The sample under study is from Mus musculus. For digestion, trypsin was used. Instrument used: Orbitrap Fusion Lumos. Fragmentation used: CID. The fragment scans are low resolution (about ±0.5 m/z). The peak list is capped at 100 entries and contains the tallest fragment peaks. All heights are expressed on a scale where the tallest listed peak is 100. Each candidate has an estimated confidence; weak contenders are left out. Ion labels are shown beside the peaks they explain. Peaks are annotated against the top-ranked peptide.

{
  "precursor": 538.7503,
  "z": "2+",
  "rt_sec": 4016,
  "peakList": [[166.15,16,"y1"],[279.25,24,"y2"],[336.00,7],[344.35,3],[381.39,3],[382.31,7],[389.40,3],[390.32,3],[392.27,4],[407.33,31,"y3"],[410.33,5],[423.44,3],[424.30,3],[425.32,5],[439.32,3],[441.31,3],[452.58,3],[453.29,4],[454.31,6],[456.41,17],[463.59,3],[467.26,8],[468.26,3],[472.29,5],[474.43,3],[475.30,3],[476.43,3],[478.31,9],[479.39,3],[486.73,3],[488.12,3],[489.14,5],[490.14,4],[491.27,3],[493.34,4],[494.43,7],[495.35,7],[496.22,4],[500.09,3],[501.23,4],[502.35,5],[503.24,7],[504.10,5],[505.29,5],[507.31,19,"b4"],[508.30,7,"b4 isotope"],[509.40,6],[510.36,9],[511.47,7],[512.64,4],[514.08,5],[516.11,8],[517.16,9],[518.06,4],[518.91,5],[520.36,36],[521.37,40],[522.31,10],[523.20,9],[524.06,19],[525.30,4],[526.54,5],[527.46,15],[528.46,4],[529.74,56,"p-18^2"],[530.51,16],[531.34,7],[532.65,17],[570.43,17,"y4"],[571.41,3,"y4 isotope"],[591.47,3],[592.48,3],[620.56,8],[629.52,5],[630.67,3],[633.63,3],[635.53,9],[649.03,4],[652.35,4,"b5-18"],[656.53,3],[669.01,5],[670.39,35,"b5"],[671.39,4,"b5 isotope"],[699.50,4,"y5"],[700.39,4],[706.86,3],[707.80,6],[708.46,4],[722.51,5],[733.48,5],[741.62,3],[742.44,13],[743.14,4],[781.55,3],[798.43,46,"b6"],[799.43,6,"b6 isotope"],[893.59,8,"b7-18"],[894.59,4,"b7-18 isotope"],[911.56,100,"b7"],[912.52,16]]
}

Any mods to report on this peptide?
Modifications to report: none.

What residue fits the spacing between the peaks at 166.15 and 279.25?
They sit 113.10 apart, and that matches leucine or isoleucine (L/I) (residue mass 113.08).

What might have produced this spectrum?
FTEEYQLF, 0.99

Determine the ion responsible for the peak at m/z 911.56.
The peak at m/z 911.56 is the ion b7, which here means the first 7 residues (FTEEYQL), charge 1+.

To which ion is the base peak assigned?
m/z: 911.56 | Ion: b7 | Description: the first 7 residues (FTEEYQL), charge 1+

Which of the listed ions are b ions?
b4, b5, b6 and b7.